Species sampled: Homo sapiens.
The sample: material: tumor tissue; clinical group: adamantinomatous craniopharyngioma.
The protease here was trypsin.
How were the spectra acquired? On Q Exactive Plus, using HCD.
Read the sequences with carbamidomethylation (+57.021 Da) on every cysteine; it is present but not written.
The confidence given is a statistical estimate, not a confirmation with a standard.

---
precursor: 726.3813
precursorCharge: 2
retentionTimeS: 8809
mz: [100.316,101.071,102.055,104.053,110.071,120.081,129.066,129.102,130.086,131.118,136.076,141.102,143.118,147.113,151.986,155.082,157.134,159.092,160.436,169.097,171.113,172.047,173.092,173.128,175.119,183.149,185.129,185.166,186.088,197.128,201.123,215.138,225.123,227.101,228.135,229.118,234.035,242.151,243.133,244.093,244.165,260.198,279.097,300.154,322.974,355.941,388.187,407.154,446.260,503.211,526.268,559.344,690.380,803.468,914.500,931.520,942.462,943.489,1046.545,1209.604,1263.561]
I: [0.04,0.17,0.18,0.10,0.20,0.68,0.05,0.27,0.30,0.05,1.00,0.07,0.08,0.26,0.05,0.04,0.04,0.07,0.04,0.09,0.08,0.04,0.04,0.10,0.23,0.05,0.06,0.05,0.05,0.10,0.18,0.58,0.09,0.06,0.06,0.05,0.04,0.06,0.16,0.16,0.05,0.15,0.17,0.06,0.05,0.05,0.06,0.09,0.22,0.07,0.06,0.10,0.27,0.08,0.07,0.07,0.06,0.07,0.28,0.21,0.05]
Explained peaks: y1 147.113, y2 260.198, y4 446.260, y5 559.344, y6 690.380, y7 803.468, y8 931.520, y9 1046.545, y10 1209.604, b2 243.133, y1-H2O 129.102, y1-NH3 130.086, y8-NH3 914.500, b2-H2O 225.123, b3-H2O 388.187, b4-H2O 503.211, a1 102.055, a2 215.138, int(LG-CO) 143.118, int(LG) 171.113, int(QI) 242.151, int(DQ) 244.093, int(YD) 279.097, int(LGE) 300.154, int(YDQ) 407.154, immonium Q 101.071, immonium M 104.053, immonium Y 136.076
Possible identities:
1. ELYDQIMLGEIK | 90%
Mods: none
Molecular formula: C65H106N14O21S
Explained intensity: 65%
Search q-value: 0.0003
Order taken from the database: E1-L2, G9-E10